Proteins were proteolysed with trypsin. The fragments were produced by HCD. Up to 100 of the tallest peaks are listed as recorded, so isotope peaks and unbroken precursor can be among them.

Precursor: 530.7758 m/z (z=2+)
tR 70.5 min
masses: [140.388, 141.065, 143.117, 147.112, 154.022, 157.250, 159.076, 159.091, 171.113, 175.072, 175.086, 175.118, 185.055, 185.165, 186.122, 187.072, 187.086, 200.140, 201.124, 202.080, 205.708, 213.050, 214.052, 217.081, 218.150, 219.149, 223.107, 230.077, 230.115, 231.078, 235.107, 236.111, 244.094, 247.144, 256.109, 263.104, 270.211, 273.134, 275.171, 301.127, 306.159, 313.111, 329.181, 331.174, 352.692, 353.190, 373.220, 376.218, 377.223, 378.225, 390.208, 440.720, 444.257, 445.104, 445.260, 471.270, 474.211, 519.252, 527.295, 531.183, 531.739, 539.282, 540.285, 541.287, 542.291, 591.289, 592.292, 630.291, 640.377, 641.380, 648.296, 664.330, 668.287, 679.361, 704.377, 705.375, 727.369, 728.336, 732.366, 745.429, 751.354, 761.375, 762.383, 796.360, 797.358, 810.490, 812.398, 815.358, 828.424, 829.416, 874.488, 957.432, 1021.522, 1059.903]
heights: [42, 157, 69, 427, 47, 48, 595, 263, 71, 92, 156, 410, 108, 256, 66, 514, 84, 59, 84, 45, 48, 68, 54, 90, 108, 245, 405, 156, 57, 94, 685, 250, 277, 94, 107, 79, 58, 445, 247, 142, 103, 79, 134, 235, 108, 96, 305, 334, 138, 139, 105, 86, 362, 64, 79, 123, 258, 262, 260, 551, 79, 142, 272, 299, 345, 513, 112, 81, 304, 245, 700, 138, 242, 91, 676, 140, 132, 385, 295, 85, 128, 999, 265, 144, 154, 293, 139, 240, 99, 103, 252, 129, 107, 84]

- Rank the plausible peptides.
  GEGLLM(+15.99)APTR
Match probability: 99%
Could also be: none

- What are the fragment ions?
  159.076: a2+
175.118: y1+
187.072: b2+
244.094: b3+
352.692: y6++
353.190: y6++ isotope
373.220: y3+
444.257: y4+
445.260: y4+ isotope
527.295: y5-CH4SO+
591.289: y5+
592.292: y5+ isotope
640.377: y6-CH4SO+
641.380: y6-CH4SO+ isotope
704.377: y6+
705.375: y6+ isotope
810.490: y8-CH4SO+
874.488: y8+
Apparently also in the isolation window: NWLEESQR/2 at m/z 531.25, with b2+ 301.127, y3+ 390.208, y4+ 519.252, y5+ 648.296, y6+ 761.375